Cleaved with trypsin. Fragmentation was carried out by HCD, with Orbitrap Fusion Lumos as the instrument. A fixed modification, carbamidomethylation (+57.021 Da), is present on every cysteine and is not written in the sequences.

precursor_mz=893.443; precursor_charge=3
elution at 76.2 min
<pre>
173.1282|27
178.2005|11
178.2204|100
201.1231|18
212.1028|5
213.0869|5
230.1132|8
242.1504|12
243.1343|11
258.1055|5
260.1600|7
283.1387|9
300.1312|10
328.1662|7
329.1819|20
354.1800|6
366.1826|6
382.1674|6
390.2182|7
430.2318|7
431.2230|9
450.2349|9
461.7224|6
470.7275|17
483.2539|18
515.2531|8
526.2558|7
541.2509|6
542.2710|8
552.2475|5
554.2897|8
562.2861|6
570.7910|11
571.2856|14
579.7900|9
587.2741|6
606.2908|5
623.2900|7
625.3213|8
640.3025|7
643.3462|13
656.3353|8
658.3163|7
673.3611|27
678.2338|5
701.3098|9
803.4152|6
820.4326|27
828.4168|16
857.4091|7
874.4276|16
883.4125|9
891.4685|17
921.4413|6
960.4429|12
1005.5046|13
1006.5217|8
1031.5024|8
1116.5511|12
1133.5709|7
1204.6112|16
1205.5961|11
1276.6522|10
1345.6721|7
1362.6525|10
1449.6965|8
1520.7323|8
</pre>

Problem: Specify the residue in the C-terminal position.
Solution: L/I, that is, leucine or isoleucine.

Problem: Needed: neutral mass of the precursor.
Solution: Using (m/z − 1.00728) × 3, the mass is 2677.307 Da.

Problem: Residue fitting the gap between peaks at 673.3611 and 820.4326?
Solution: Delta = 147.0715; match: phenylalanine (F) (residue mass 147.0684).

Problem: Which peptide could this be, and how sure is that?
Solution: TVQTAAANAASTAASSAAQNAFK[+114.0429]GNQI
Assignment confidence: 0.99

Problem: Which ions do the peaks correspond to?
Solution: 173.1282 a2+, 201.1231 b2+, 212.1028 int. QT-H2O, 230.1132 int. QT, 242.1504 y2-H2O+, 243.1343 y2-NH3+, 260.1600 y2+, 300.1312 int. GNQ, 329.1819 b3+, 430.2318 b4+, 431.2230 y4+, 483.2539 b5-H2O+, 542.2710 int. K[+114.0429]GNQ, 554.2897 b6-H2O+, 625.3213 b7-H2O+, 643.3462 b7+, 656.3353 y5-NH3+, 673.3611 y5+, 803.4152 y6-NH3+, 820.4326 y6+, 828.4168 b9+, 874.4276 y7-NH3+, 891.4685 y7+, 1005.5046 y8+, 1116.5511 y9-NH3+, 1133.5709 y9+, 1204.6112 y10+, 1345.6721 y12-NH3+, 1362.6525 y12+, 1449.6965 y13+, 1520.7323 y14+

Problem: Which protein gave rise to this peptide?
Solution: Secretory carrier-associated membrane protein 1 (SCAMP1, O15126), residues 312 to 338.

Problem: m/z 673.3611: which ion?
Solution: You are looking at y5+ at m/z 673.3611, which corresponds to the last 5 residues (KGNQI), charge 1+.